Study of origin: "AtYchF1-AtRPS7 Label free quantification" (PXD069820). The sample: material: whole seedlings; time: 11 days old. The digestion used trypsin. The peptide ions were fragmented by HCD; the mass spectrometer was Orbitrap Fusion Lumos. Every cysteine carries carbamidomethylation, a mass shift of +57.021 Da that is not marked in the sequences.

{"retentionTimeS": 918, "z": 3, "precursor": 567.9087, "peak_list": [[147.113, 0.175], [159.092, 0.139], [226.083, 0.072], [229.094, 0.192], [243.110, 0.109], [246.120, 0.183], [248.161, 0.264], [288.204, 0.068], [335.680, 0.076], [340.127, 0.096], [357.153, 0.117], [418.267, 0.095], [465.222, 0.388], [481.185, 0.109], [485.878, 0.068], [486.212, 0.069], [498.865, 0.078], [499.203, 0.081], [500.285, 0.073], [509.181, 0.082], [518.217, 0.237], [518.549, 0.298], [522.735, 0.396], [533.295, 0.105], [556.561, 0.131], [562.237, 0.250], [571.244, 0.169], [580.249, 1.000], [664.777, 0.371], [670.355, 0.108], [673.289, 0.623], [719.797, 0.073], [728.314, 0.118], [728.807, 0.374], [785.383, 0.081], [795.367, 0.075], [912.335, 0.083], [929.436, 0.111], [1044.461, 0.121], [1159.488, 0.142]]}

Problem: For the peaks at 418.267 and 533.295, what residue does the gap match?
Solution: Gap of 115.028 observed, consistent with residue mass 115.027 for aspartate (D).

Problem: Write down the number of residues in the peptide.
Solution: 16 residues long.

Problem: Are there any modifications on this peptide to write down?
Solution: None to report.

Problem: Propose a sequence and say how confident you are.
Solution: GGNQWDDGSDHDAVTK 99%

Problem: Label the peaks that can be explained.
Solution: 580.249 = y11²⁺ | 673.289 = y12²⁺ | 522.735 = y10²⁺ | 465.222 = y9²⁺ | 728.807 = y13-NH3²⁺ | 664.777 = y12-NH3²⁺ | 248.161 = y2 | 562.237 = precursor-NH3³⁺ | 229.094 = b3 | 147.113 = y1 | 571.244 = y11-H2O²⁺ | 1159.488 = y11 | 159.092 = W immonium | 1044.461 = y10 | 728.314 = y13-H2O²⁺ | 357.153 = b4 | 929.436 = y9 | 243.110 = internal NQ | 670.355 = y6 | 533.295 = y5 | 340.127 = b4-NH3 | 418.267 = y4 | 785.383 = y7 | 335.680 = y6²⁺ | 486.212 = internal GNQW

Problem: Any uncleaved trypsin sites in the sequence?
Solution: Missed cleavages: none.

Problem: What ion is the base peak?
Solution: The ion at m/z 580.249 is y11²⁺, corresponding to the last 11 residues (DDGSDHDAVTK), charge 2+.